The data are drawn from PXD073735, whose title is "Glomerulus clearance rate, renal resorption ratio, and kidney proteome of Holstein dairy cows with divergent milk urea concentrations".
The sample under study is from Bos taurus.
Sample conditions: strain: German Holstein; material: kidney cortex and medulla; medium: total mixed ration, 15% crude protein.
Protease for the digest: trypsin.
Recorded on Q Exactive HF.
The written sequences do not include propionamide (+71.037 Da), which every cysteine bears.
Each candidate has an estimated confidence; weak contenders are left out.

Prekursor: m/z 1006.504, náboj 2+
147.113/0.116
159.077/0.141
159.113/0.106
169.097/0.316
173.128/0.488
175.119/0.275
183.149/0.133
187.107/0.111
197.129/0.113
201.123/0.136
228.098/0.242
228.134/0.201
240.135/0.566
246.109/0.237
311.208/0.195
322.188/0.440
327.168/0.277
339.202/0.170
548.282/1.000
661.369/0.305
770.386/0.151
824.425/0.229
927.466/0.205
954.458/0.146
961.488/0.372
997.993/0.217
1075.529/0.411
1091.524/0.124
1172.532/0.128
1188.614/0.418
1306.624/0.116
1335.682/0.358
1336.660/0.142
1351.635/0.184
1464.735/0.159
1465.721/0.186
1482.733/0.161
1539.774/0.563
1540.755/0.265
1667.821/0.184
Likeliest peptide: SASVQGFFLNHYLPEFR
Reliability: confident, 99%
Modified residues: none | Calculated monoisotopic mass: 2010.9952 Da | Protein: Prostaglandin reductase-3 (PTGR3, Q24K16)
Explained peaks: 159.077 b2, 159.113 int SV-CO, 169.097 int SV-H2O, 175.119 y1, 187.107 int SV, 228.098 b3-H2O, 228.134 int VQ, 246.109 b3, 322.188 y2, 327.168 b4-H2O, 548.282 y4, 661.369 y5, 770.386 y12^2, 824.425 y6, 927.466 y15^2, 954.458 y16-NH3^2, 961.488 y7, 997.993 precursor-NH3^2, 1075.529 y8, 1188.614 y9, 1335.682 y10, 1351.635 b12, 1464.735 b13, 1465.721 y11-NH3, 1482.733 y11, 1539.774 y12, 1667.821 y13